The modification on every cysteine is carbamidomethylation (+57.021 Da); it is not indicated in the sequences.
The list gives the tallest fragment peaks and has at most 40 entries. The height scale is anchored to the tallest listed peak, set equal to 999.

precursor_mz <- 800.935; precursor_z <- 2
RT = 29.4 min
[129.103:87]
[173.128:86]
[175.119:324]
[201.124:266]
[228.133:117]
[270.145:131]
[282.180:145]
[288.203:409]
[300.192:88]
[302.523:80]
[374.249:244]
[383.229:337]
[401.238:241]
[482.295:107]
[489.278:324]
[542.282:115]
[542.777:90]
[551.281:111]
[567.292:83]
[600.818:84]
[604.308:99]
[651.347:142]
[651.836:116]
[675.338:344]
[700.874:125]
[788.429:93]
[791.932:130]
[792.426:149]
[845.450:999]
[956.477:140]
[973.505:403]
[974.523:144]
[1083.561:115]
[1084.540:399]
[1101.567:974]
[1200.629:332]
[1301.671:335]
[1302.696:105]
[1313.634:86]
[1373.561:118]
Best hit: LSVTVQQGIADDKAR 0.99
Modifications: none
Calculated mass: 1599.8580 Da
Explained intensity: 85%
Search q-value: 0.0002
Measured neutral mass: 1599.855 Da
Order taken from the database: L1-S2, K13-A14
Explained peaks: 175.119 y1+, 374.249 y3+, 489.278 y4+, 604.308 y5+, 675.338 y6+, 788.429 y7+, 845.450 y8+, 973.505 y9+, 1101.567 y10+, 551.281 y10++, 1200.629 y11+, 600.818 y11++, 1301.671 y12+, 651.347 y12++, 700.874 y13++, 201.124 b2+, 300.192 b3+, 401.238 b4+, 956.477 y9-NH3+, 1083.561 y10-H2O+, 1084.540 y10-NH3+, 542.282 y10-H2O++, 542.777 y10-NH3++, 282.180 b3-H2O+, 383.229 b4-H2O+, 482.295 b5-H2O+, 173.128 a2+, 791.932 prec-H2O++, 792.426 prec-NH3++, 228.133 internal VQ

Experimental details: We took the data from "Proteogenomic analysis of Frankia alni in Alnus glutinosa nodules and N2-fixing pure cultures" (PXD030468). Biological source: Frankia alni. Proteogenomic comparison of the nitrogen-fixing actinobacterium Frankia alni in symbiosis (Alnus glutinosa root nodules, 21 days after inoculation) with nitrogen-replete pure cultures grown on propionate and ammonium. Proteins were quantified by spectral counting to find those more or less abundant in nodules. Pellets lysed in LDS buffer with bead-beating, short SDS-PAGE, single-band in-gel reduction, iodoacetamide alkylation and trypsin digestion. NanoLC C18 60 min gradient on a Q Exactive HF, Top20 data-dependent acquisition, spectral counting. Recorded for this sample: strain: ACN14a. Proteins were digested with trypsin. The measurements were made on Q Exactive HF.